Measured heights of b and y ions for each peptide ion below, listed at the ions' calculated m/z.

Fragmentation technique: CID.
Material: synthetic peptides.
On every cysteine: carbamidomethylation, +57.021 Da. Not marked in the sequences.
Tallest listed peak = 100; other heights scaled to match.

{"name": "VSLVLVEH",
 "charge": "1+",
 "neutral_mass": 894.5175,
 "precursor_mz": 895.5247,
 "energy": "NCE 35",
 "msms": [[285.119,12,"y2"],[300.192,7,"b3"],[384.188,31,"y3"],[399.260,16,"b4"],[497.272,38,"y4"],[512.344,100,"b5"],[596.340,31,"y5"],[611.413,70,"b6"],[709.424,22,"y6"],[740.455,77,"b7"],[796.456,7,"y7"]]}

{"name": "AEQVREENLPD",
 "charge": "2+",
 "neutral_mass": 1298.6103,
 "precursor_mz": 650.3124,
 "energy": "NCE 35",
 "msms": [[231.098,33,"y2"],[344.182,4,"y3"],[535.267,10,"b9++"],[550.273,3,"y9++"],[583.794,6,"b10++"],[584.315,6,"b5"],[713.358,1,"b6"],[716.310,1,"y6"],[842.400,4,"b7"],[872.411,3,"y7"],[956.443,9,"b8"],[1069.527,100,"b9"]]}

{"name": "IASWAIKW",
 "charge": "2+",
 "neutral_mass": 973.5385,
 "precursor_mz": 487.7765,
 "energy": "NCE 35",
 "msms": [[185.128,31,"b2"],[205.097,58,"y1"],[272.160,9,"b3"],[333.192,45,"y2"],[385.732,6,"b7++"],[395.716,16,"y6++"],[431.235,2,"y7++"],[446.276,21,"y3"],[458.240,10,"b4"],[517.313,33,"y4"],[529.277,19,"b5"],[642.361,56,"b6"],[703.393,19,"y5"],[770.456,90,"b7"],[790.425,100,"y6"],[861.462,11,"y7"]]}

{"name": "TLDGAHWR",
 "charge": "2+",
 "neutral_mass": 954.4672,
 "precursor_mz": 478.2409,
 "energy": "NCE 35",
 "msms": [[175.119,4,"y1"],[215.139,16,"b2"],[313.662,15,"y5++"],[330.166,13,"b3"],[361.198,19,"y2"],[371.175,54,"y6++"],[427.717,17,"y7++"],[458.225,2,"b5"],[498.257,20,"y3"],[569.294,5,"y4"],[595.283,10,"b6"],[626.316,33,"y5"],[741.343,100,"y6"],[781.363,4,"b7"]]}

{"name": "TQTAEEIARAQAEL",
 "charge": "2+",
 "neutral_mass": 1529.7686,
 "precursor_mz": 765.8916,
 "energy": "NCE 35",
 "msms": [[230.114,1,"b2"],[261.145,4,"y2"],[332.182,4,"y3"],[460.240,5,"y4"],[500.757,2,"b9++"],[531.277,7,"y5"],[536.275,2,"b10++"],[600.815,13,"y11++"],[635.823,22,"b12++"],[651.338,9,"y12++"],[660.284,4,"b6"],[687.378,13,"y6"],[700.344,100,"b13++"],[715.368,2,"y13++"],[758.416,4,"y7"],[773.368,1,"b7"],[844.405,4,"b8"],[871.500,5,"y8"],[1000.542,23,"y9"],[1071.543,14,"b10"],[1129.585,4,"y10"],[1199.601,21,"b11"],[1200.622,12,"y11"],[1270.639,16,"b12"],[1301.670,6,"y12"]]}

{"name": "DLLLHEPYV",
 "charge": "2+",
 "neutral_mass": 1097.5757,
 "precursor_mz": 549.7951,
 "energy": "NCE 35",
 "msms": [[229.118,22,"b2"],[281.150,9,"y2"],[342.202,20,"b3"],[378.202,13,"y3"],[379.198,3,"y6++"],[409.724,5,"b7++"],[435.740,23,"y7++"],[455.286,8,"b4"],[491.256,71,"b8++"],[507.245,9,"y4"],[592.345,11,"b5"],[644.304,19,"y5"],[721.388,19,"b6"],[757.388,41,"y6"],[818.441,15,"b7"],[870.472,42,"y7"],[981.504,100,"b8"],[983.556,3,"y8"]]}

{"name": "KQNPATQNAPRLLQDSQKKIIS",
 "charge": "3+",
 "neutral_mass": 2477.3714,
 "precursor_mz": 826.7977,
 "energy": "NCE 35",
 "msms": [[371.204,3,"b3"],[460.313,5,"y4"],[588.408,5,"y5"],[716.466,100,"y6"],[763.457,8,"y13++"],[768.400,3,"b7"],[780.934,14,"b14++"],[798.975,14,"y14++"],[803.499,19,"y7"],[838.447,49,"b15++"],[881.963,5,"b16++"],[882.443,5,"b8"],[918.525,8,"y8"],[920.026,5,"y16++"],[945.993,62,"b17++"],[953.480,8,"b9"],[970.550,5,"y17++"],[1006.068,5,"y18++"],[1010.040,57,"b18++"],[1046.584,11,"y9"],[1050.533,8,"b10"],[1054.595,62,"y19++"],[1074.088,19,"b19++"],[1111.616,59,"y20++"],[1130.630,5,"b20++"],[1175.646,27,"y21++"]]}

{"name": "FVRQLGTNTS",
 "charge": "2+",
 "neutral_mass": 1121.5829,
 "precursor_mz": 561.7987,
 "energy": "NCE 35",
 "msms": [[207.098,4,"y2"],[247.144,5,"b2"],[321.140,4,"y3"],[403.245,7,"b3"],[422.188,3,"y4"],[438.730,3,"y8++"],[458.754,8,"b8++"],[479.210,19,"y5"],[488.265,6,"y9++"],[509.277,100,"b9++"],[531.304,14,"b4"],[592.294,5,"y6"],[644.388,38,"b5"],[701.409,16,"b6"],[720.352,6,"y7"],[802.457,25,"b7"],[876.453,19,"y8"],[916.500,20,"b8"]]}

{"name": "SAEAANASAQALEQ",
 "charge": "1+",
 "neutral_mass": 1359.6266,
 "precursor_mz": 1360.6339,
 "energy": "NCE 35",
 "msms": [[430.193,1,"b5"],[588.299,4,"y5"],[615.273,7,"b7"],[659.336,4,"y6"],[702.305,4,"b8"],[746.368,4,"y7"],[773.342,10,"b9"],[817.405,5,"y8"],[901.401,27,"b10"],[931.448,6,"y9"],[972.438,54,"b11"],[1002.485,4,"y10"],[1073.522,4,"y11"],[1085.522,82,"b12"],[1202.565,6,"y12"],[1214.565,100,"b13"]]}

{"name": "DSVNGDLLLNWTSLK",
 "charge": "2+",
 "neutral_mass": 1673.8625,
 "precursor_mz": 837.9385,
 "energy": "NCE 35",
 "msms": [[347.229,22,"y3"],[448.277,22,"y4"],[588.226,7,"b6"],[601.843,4,"y10++"],[634.356,33,"y5"],[687.375,15,"y12++"],[701.310,19,"b7"],[736.909,11,"y13++"],[748.399,93,"y6"],[780.425,4,"y14++"],[814.394,44,"b8"],[861.483,100,"y7"],[927.478,41,"b9"],[974.567,70,"y8"],[1041.521,15,"b10"],[1087.651,30,"y9"],[1202.678,11,"y10"],[1227.600,19,"b11"],[1259.699,26,"y11"],[1328.648,22,"b12"],[1373.742,19,"y12"],[1528.764,15,"b14"]]}

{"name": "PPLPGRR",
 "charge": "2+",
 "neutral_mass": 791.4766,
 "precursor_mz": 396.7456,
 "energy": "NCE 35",
 "msms": [[175.119,25,"y1"],[195.113,5,"b2"],[243.151,11,"y4++"],[299.693,24,"y5++"],[308.197,16,"b3"],[309.690,3,"b6++"],[331.220,3,"y2"],[348.219,69,"y6++"],[388.242,100,"y3"],[405.250,2,"b4"],[462.271,2,"b5"],[485.294,29,"y4"],[598.378,6,"y5"],[618.372,27,"b6"],[695.431,6,"y6"]]}

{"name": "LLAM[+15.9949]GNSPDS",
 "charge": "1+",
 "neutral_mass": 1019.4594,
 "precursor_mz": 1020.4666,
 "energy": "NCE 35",
 "msms": [[298.213,1,"b3"],[318.130,3,"y3"],[405.162,1,"y4"],[445.248,6,"b4"],[502.269,6,"b5"],[576.226,7,"y6"],[616.312,17,"b6"],[703.344,59,"b7"],[723.261,28,"y7"],[794.299,44,"y8"],[800.397,13,"b8"],[907.383,6,"y9"],[915.424,100,"b9"]]}

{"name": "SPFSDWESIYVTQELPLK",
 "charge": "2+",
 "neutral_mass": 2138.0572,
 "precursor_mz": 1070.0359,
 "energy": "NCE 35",
 "msms": [[332.160,2,"b3"],[357.250,16,"y3"],[419.193,2,"b4"],[470.334,11,"y4"],[534.219,10,"b5"],[599.376,6,"y5"],[710.390,4,"y12++"],[720.299,8,"b6"],[727.435,12,"y6"],[803.430,2,"y13++"],[828.483,53,"y7"],[849.341,24,"b7"],[927.551,36,"y8"],[936.373,9,"b8"],[977.993,3,"y16++"],[1026.520,5,"y17++"],[1049.457,20,"b9"],[1090.614,100,"y9"],[1203.698,20,"y10"],[1212.521,12,"b10"],[1290.730,57,"y11"],[1311.589,18,"b11"],[1412.637,4,"b12"],[1419.773,32,"y12"],[1540.695,3,"b13"],[1605.852,18,"y13"],[1669.738,10,"b14"],[1720.879,8,"y14"],[1782.822,20,"b15"],[1807.911,9,"y15"],[1954.980,2,"y16"],[1992.959,2,"b17"]]}

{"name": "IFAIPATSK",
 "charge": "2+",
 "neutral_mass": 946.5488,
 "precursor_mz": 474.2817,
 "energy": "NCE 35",
 "msms": [[234.145,3,"y2"],[261.160,32,"b2"],[332.197,13,"b3"],[417.740,11,"y8++"],[445.281,14,"b4"],[503.282,32,"y5"],[616.366,12,"y6"],[687.404,100,"y7"],[834.472,6,"y8"]]}